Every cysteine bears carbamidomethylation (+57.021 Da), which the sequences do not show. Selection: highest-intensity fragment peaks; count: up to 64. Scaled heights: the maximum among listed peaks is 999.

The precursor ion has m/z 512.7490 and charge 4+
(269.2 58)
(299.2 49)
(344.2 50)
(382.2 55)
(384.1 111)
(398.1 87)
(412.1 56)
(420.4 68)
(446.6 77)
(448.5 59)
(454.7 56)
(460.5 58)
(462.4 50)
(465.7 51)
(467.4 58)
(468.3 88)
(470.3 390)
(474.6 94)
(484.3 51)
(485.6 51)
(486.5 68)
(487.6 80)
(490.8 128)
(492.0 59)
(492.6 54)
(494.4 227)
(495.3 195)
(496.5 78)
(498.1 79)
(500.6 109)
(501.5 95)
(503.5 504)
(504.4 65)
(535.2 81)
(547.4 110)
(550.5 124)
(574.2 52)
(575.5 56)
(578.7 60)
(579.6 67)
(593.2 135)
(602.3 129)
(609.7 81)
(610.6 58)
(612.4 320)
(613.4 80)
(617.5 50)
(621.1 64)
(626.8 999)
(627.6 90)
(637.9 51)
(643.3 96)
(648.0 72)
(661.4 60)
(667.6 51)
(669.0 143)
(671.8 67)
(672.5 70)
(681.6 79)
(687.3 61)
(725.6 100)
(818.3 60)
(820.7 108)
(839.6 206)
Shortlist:
1. AVTHCHGWGFAHLQMAPK | confident, 99%
Molecular formula: C92H134N28O22S2
Calculated mass: 2046.9669 Da
Error: +0.0 ppm
Intensity explained: 36%
Backbone bonds with an ion: 10 of 17
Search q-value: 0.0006
Protein match: Putative long chain fatty acid-CoA ligase VraA (NWMN_2506, A0A0H3KAL4)
Residues: 194-211
Precursor neutral mass: 2046.967 Da
Stretches of unproven order: A1-V2, C5-G7, F10-A11, M15-K18
Fragment annotation: 626.8 is y16^3+; 503.5 is b9^2+; 612.4 is b11^2+; 593.2 is y15^3+; 550.5 is y10^2+; 547.4 is y14^3+; 820.7 is y14^2+; 643.3 is y11^2+; 535.2 is b14^3+; 687.3 is y6; 574.2 is y5

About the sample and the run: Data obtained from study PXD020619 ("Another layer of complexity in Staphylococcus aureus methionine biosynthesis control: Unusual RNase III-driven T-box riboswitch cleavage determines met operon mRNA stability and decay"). The material is from Staphylococcus aureus subsp. aureus str. Newman. The peptides result from digestion with trypsin. The spectra were recorded with CID fragmentation. Fragment masses are of low resolution, good to about 0.5 m/z.